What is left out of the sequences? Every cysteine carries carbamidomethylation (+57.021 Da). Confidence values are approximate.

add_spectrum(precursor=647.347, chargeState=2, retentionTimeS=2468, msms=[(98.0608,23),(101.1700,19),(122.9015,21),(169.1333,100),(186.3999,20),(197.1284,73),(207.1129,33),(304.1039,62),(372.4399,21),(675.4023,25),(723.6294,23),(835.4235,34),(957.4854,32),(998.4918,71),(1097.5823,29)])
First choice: VPVYCTK(ac)TGVK
Confidence in the match: 0.85
Lower-ranked matches: VPVYCTKTGVK(ac) (0.05)
Modifications: acetylation on K7 | Molecular formula: C58H96N14O17S | Calculated monoisotopic mass: 1292.6799 Da | Matched intensity: 57% | From protein: Phosphoacetylglucosamine mutase (Pgm3, Q9CYR6) | Protein positions: 344-354 | Taxon: Mus musculus | Precursor neutral mass: 1292.679 Da
Peak labels (top candidate):
675.4023	y6
835.4235	y7
998.4918	y8
1097.5823	y9
197.1284	b2
169.1333	a2

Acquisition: The sample derives from Mus musculus. Recorded for this sample: strain: 3T3-L1; material: differentiating adipocyte cells; extract: acetyl-lysine peptide immunoaffinity enrichment. Protein digestion was performed with trypsin. The mass spectrometer used for acquisition was Q Exactive HF.